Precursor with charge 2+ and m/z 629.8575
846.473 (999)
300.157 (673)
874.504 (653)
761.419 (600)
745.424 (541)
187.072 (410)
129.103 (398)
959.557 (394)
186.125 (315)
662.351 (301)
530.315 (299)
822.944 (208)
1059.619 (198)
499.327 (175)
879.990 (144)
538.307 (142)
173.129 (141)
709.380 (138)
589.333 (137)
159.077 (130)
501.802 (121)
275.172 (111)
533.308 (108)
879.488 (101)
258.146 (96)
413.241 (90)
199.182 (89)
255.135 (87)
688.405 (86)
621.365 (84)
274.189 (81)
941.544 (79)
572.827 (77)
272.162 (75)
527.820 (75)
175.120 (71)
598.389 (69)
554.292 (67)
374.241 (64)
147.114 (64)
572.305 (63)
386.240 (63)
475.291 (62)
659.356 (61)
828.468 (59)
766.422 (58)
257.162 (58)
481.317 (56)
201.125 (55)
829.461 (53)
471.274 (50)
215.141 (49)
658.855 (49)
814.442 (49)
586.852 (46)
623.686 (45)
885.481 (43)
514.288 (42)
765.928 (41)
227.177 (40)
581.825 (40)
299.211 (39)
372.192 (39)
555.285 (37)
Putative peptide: DALLTGVNTVQK
Confidence: almost certain, 99%
Modified residues: none
Elemental formula: C54H95N15O19
Precursor mass error: +6.0 ppm
Matched intensity: 50%
Backbone bonds with an ion: 10 of 11
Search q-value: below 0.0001
Precursor neutral mass: 1257.700 Da
Identified fragments: y1-H2O = 129.103; y1 = 147.114; a2 = 159.077; b2 = 187.072; int. LL-CO = 199.182; int. LT = 215.141; int. LL = 227.177; y2-H2O = 257.162; y2-NH3 = 258.146; a3 = 272.162; y2 = 275.172; b3 = 300.157; int. TGVN = 372.192; y3 = 374.241; b4 = 413.241; y9-H2O++ = 471.274; y4 = 475.291; b5 = 514.288; y10-H2O++ = 527.820; y5-NH3 = 572.305; y5 = 589.333; y6 = 688.405; y7 = 745.424; y8-H2O = 828.468; y8 = 846.473; y9-H2O = 941.544; y9 = 959.557
Likely co-fragmented peptide: SLGKLVETTVGR (2+, m/z 630.37): y1 = 175.120; b2 = 201.125; b4 = 386.240; b5 = 499.327; y5 = 533.308; y6 = 662.351; y7 = 761.419; y8 = 874.504; y10 = 1059.619

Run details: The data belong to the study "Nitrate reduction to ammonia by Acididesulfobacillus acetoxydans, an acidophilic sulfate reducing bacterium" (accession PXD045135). The analysed material came from Acididesulfobacillus acetoxydans. Sample details: strain: DSM 29876; material: cells; medium: anoxic basal medium with glycerol and yeast extract; time: mid-exponential phase; treatment: nitrate as electron acceptor (20 mM nitrate). The proteins had been digested by trypsin. Spectra from Orbitrap Exploris 480, fragmentation method HCD.